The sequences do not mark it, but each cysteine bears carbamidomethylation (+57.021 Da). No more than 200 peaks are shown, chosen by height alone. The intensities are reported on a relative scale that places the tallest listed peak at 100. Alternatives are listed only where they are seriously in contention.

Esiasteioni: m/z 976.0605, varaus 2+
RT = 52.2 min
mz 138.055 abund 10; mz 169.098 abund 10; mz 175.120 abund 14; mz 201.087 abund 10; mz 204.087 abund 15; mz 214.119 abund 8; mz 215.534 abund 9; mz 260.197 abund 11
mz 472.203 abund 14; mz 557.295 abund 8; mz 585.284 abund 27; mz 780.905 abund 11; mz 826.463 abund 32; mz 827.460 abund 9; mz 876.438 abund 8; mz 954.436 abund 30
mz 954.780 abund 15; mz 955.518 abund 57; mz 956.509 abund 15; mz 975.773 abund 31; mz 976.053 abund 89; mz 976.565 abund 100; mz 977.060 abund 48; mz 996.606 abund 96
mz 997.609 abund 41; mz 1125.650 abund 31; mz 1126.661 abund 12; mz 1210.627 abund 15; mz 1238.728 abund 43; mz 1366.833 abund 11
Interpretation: AAAEELKLEPGTPVTALIK (90%)
Theoretical neutral mass: 1950.1037 Da
Mass error: +1.4 ppm
Share of listed intensity explained: 63%
Backbone bonds with an ion: 8 of 18
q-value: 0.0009
Organism: Frankia alni
Neutral mass: 1950.106 Da
Fragment ions:
* 260.197 = y2
* 996.606 = y10
* 1125.650 = y11
* 1238.728 = y12
* 1366.833 = y13
* 214.119 = b3
* 472.203 = b5
* 585.284 = b6
* 826.463 = b8
* 955.518 = b9
* 1210.627 = b12
* 780.905 = b16-H2O++
* 557.295 = a6
* 976.053 = parent++
* 201.087 = internal AE
* 827.460 = b8 iso1
* 997.609 = y10 iso1
* 1126.661 = y11 iso1

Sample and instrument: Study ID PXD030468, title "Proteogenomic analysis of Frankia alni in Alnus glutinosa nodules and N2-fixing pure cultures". This sample is of Frankia alni origin. The sample: strain: ACN14a. The sample was digested using trypsin. The instrument used was Q Exactive HF.